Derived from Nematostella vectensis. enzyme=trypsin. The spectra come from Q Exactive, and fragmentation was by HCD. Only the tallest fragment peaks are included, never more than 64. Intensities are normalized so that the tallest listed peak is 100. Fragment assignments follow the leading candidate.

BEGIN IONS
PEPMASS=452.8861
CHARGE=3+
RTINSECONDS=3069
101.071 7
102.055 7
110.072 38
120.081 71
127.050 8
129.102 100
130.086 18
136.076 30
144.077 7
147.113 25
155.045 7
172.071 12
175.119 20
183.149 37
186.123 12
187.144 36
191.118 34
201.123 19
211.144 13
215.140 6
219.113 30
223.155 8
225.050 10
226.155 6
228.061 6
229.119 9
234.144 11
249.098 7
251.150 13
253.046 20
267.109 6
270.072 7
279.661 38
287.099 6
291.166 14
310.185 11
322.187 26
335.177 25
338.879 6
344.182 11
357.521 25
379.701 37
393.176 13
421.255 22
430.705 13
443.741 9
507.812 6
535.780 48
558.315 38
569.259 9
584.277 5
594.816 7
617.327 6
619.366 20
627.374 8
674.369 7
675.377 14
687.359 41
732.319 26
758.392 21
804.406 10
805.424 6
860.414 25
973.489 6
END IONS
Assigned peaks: y1 +K (147.11) | y2 +S (234.14) | y3 +G (291.17) | y5 +DY (569.26) | y6 +Y (732.32) | y7 +K (860.41) | y7²⁺ (430.71) | y8 +I (973.49) | y9²⁺ +P (535.78) | y9³⁺ (357.52) | b2 +NG (172.07) | b3 +D (287.10) | y1-H2O (129.10) | y1-NH3 (130.09) | y10-H2O²⁺ (584.28) | b2-NH3 (155.05) | b3-NH3 (270.07) | a2 (144.08) | internal PIKYD (617.33) | imm. Y (136.08)
Possible sequences:
  NGDPIKYDYGSK (99%)
Modified residues: none
Monoisotopic mass: 1355.6357 Da
Share of listed intensity explained: 33%
Bonds covered: 9 of 11
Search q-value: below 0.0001
Protein: Serine hydroxymethyltransferase (NEMVEDRAFT_v1g129467, A7SS63)
Location: 269-280
Species: Nematostella vectensis